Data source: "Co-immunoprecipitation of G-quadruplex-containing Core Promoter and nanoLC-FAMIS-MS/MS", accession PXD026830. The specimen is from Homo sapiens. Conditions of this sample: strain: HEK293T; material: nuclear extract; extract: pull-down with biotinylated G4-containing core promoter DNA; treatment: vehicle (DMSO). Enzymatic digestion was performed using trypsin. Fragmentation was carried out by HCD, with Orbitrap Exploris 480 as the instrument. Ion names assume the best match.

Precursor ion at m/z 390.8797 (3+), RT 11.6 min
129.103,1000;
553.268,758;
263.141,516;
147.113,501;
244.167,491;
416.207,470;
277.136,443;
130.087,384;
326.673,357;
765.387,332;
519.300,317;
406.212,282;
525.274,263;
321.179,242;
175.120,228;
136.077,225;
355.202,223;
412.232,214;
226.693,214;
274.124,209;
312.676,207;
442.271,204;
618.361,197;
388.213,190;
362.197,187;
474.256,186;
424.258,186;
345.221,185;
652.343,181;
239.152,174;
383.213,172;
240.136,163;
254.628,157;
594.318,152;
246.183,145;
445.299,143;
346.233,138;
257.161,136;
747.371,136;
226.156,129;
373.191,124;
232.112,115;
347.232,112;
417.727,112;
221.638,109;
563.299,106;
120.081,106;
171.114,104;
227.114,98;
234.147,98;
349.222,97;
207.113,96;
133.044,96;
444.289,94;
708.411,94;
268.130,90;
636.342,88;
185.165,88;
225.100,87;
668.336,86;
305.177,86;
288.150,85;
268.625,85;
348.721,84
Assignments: 129.103 = y1-H2O, 130.087 = y1-NH3, 133.044 = C(cam) immonium, 147.113 = y1, 246.183 = y2, 268.130 = b4-H2O++, 268.625 = b4-NH3++, 277.136 = b4++, 288.150 = b2, 326.673 = b5++, 373.191 = internal-VIC[Carbamidomethyl], 383.213 = b6++, 388.213 = a3, 406.212 = y3, 416.207 = b3, 519.300 = y4, 525.274 = a4, 553.268 = b4, 618.361 = y5, 652.343 = b5
Plausible peptides:
#1 RMQHVIC[Carbamidomethyl]VK [0.99]
Modified residues: carbamidomethylation on C7
Molecular formula: C49H87N17O12S2
Theoretical neutral mass: 1169.6162 Da
Precursor error: +1.0 ppm
Intensity explained: 46%
Backbone bonds with an ion: 7 of 8
Protein: DDB1- and CUL4-associated factor 13 (DCAF13, Q9NV06)
Protein positions: 324-332
Species: Homo sapiens